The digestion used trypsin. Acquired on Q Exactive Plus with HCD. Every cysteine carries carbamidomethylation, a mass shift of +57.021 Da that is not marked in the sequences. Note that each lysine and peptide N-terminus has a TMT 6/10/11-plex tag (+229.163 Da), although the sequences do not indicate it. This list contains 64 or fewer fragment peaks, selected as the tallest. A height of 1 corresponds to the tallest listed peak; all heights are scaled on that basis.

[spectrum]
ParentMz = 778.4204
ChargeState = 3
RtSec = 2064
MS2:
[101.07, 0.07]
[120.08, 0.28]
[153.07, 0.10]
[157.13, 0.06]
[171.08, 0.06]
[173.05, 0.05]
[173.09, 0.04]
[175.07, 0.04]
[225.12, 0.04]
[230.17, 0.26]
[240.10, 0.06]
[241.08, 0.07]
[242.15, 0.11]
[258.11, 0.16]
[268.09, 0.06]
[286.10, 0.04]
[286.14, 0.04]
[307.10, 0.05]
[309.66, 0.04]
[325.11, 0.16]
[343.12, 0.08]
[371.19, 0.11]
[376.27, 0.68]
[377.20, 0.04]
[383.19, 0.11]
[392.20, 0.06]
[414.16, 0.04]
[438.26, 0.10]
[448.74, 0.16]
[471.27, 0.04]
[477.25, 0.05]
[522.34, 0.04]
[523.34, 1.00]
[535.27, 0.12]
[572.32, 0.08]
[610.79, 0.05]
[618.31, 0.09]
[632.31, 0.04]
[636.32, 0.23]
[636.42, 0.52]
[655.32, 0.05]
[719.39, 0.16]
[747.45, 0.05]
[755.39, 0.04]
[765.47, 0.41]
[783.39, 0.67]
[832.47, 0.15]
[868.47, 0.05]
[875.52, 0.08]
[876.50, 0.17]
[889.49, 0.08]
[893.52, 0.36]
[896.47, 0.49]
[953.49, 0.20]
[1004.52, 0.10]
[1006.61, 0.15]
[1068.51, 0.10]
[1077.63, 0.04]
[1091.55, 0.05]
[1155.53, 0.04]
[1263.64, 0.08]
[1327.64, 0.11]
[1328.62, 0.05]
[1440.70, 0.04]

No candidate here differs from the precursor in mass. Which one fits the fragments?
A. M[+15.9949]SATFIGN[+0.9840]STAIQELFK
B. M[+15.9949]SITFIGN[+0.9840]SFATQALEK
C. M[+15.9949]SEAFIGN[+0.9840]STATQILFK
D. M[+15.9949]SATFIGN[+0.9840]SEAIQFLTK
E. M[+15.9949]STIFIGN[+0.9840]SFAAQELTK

Choose A, M[+15.9949]SATFIGN[+0.9840]STAIQELFK. Matched b and y fragment ions: 15 for A, 2 for B, 4 for C, 9 for D and 2 for E.

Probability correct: 0.99
Peak assignments: {"imm. Q": 101.07, "imm. F": 120.08, "int(GN[+0.9840])": 173.05, "int(AT)": 173.09, "cleaved tag": 230.17, "int(QE-H2O)": 240.10, "int(IQ)": 242.15, "int(QE)": 258.11, "int(IGN[+0.9840])": 286.14, "int(IQE)": 371.19, "y1": 376.27, "b1": 377.20, "y5-H2O++": 438.26, "b3-CH4SO": 471.27, "y2": 523.34, "b3": 535.27, "b4-CH4SO": 572.32, "b4-H2O": 618.31, "b4": 636.32, "y3": 636.42, "y11++": 719.39, "y4-H2O": 747.45, "a5": 755.39, "y4": 765.47, "b5": 783.39, "b6-CH4SO": 832.47, "y5-H2O": 875.52, "y5-NH3": 876.50, "b7-CH4SO": 889.49, "y5": 893.52, "b6": 896.47, "b7": 953.49, "b8-CH4SO": 1004.52, "y6": 1006.61, "b8": 1068.51, "b9-CH4SO": 1091.55, "b11-CH4SO": 1263.64, "b11": 1327.64}